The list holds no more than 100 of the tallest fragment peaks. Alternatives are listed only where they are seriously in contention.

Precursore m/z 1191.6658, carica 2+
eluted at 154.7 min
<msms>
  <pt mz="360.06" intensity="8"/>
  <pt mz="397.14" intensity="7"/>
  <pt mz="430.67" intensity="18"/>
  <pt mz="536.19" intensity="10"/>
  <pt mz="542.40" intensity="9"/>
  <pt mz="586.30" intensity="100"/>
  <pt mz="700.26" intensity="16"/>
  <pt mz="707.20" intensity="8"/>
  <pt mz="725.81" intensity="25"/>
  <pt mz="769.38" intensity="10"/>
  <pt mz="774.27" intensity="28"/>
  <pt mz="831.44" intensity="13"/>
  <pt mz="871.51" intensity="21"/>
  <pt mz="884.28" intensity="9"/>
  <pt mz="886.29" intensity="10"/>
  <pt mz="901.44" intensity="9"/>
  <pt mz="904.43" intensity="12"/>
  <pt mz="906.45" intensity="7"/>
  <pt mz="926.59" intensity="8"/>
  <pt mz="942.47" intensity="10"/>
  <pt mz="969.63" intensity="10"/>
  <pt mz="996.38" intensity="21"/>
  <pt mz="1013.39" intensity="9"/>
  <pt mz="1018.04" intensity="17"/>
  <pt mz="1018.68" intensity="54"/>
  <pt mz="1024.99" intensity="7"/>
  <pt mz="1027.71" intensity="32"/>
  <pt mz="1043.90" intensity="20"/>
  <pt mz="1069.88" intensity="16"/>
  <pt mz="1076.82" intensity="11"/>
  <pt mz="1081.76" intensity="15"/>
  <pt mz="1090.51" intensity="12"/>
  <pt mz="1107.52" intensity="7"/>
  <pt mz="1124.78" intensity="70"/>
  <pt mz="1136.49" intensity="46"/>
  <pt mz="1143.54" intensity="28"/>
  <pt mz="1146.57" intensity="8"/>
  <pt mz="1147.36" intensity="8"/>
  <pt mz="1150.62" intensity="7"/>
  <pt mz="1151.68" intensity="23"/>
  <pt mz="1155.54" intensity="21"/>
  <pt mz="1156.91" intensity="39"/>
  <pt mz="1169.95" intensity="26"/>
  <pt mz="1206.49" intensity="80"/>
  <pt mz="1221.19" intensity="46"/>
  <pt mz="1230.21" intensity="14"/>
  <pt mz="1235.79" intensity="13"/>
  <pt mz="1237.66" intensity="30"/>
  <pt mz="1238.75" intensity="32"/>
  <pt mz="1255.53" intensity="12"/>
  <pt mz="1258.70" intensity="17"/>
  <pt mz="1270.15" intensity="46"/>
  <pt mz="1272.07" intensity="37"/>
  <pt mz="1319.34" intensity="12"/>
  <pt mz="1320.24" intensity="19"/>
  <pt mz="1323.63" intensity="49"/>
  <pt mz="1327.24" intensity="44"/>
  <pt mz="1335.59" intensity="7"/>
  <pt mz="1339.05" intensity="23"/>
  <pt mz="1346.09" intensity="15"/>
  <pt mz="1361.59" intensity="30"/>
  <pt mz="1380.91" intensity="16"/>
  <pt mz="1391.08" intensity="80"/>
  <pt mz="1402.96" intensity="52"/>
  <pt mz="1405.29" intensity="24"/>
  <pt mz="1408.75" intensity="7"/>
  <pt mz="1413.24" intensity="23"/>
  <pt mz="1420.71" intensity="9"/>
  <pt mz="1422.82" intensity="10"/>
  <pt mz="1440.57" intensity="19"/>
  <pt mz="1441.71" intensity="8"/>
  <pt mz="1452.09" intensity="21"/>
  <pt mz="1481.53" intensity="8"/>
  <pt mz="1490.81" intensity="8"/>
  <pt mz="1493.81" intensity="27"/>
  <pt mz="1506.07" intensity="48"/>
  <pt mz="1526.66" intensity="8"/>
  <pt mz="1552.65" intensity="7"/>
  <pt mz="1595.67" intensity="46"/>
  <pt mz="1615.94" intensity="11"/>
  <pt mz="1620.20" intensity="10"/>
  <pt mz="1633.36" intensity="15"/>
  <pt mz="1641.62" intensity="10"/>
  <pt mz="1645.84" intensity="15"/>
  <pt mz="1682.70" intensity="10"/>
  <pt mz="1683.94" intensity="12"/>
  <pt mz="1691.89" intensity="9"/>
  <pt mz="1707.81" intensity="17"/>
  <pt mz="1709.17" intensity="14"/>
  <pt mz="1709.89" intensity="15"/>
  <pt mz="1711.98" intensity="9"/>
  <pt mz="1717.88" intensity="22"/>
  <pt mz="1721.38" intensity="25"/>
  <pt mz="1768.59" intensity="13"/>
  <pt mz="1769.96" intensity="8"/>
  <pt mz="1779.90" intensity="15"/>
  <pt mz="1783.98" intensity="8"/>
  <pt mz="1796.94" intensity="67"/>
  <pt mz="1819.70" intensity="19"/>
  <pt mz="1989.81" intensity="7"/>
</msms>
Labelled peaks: y3 (586.30) | y6 (926.59) | y7 (1027.71) | y8 (1124.78) | y9 (1238.75) | y17++ (1069.88) | b8 (901.44) | b11 (1258.70) | b16 (1796.94) | b7-H2O (769.38) | b14-NH3 (1552.65) | b16-NH3 (1779.90)
Matches:
#1 FPTLTNINENNPTLLNPIK(tmt) [high, 99%]
Elemental formula: C105[13C]4H177N26[15N]O32
Theoretical neutral mass: 2381.3158 Da
Explained intensity: 18%
Taxon: Homo sapiens
Measured neutral mass: 2381.317 Da

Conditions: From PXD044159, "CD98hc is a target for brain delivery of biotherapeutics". The sample was obtained from Homo sapiens. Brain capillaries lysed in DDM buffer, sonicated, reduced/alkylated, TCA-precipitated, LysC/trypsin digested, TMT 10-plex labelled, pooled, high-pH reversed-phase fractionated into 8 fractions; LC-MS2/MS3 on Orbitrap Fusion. The peptides result from digestion with trypsin. Peptides were fragmented with CID and the spectra were recorded on Orbitrap Fusion. MS2 resolution: low (0.5 m/z tolerance).